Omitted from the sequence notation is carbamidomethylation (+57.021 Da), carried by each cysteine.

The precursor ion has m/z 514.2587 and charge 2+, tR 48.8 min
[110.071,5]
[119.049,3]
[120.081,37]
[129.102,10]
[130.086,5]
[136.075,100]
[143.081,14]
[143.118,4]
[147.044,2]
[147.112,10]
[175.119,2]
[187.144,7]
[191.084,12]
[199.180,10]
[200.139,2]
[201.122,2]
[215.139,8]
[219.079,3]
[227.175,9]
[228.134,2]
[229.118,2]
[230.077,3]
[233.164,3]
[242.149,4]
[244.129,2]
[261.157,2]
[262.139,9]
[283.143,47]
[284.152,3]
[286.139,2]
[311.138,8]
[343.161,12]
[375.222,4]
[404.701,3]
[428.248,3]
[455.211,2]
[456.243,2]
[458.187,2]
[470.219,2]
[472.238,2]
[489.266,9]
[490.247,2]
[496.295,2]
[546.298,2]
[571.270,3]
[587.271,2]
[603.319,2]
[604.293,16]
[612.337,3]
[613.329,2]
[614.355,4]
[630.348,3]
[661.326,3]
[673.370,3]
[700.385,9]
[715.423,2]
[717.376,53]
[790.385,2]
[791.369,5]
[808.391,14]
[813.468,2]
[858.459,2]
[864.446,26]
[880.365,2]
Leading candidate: YFLDNLDK
Estimated confidence: near certain, 99%
Modifications: none; Theoretical neutral mass: 1026.5022 Da; Mass error: +0.6 ppm; Matched intensity: 69%; Bonds covered: 7 of 7; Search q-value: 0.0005; Measured neutral mass: 1026.503 Da; Order not fixed by the main ion series: none
Explained peaks:
120.08 → immonium F
129.10 → y1-H2O+
130.09 → y1-NH3+
136.08 → immonium Y
147.11 → y1+
200.14 → NL-CO internal
201.12 → LD-CO internal
228.13 → NL internal
229.12 → LD internal
230.08 → DN internal
244.13 → y2-H2O+
262.14 → y2+
283.14 → a2+
311.14 → b2+
343.16 → LDN internal
375.22 → y3+
456.24 → LDNL internal
458.19 → DNLD internal
472.24 → y4-NH3+
489.27 → y4+
587.27 → y5-NH3+
604.29 → y5+
717.38 → y6+
864.45 → y7+

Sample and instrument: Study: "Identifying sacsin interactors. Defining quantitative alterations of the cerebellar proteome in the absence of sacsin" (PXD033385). The study's record names Homo sapiens and Mus musculus. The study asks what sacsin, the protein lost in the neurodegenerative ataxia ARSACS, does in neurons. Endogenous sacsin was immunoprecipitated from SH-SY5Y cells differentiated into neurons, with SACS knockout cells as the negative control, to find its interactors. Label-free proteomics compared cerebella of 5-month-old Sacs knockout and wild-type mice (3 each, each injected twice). Recorded for this sample: strain: C57BL/6; material: cerebellum; genotype: Sacs knockout; extract: whole tissue lysate (8 M urea); method: Orbitrap Exploris 480. Proteolysis: trypsin. Method used for fragmentation: HCD.